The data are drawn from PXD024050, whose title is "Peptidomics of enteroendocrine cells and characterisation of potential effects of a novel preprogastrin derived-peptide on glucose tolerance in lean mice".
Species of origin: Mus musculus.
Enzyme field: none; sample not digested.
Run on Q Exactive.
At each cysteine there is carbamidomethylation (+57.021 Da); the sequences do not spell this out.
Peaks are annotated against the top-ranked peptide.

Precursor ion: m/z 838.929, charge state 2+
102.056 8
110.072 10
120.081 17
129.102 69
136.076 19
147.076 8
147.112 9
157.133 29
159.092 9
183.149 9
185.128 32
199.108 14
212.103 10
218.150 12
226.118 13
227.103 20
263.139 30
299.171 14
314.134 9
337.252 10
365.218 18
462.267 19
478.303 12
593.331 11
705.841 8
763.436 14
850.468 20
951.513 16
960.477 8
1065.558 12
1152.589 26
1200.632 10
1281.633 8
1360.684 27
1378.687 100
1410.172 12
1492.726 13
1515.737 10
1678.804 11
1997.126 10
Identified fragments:
| m/z | ion |
|---|---|
| 1378.69 | y13 |
| 129.10 | y1-H2O |
| 185.13 | b2 |
| 157.13 | a2 |
| 1360.68 | y13-H2O |
| 1152.59 | y11 |
| 850.47 | y8 |
| 227.10 | int. PE |
| 365.22 | y3 |
| 120.08 | imm(F) |
| 951.51 | y9 |
| 199.11 | int. PE-CO |
| 763.44 | y7 |
| 299.17 | b3 |
| 1492.73 | y14 |
| 478.30 | y4 |
| 218.15 | y2 |
| 1065.56 | y10 |
| 593.33 | y5 |
| 212.10 | int. NP |
| 314.13 | int. PES |
| 147.11 | y1 |
| 1281.63 | y12 |
| 102.06 | imm(E) |
Match: ALNPESNTSGLDIFAK
Confidence: 99%
Mods: none; Elemental formula: C73H117N19O26; Calculated monoisotopic mass: 1675.8417 Da; Cleavages seen: 13 of 15; Taxon: Mus musculus; Neutral mass: 1675.843 Da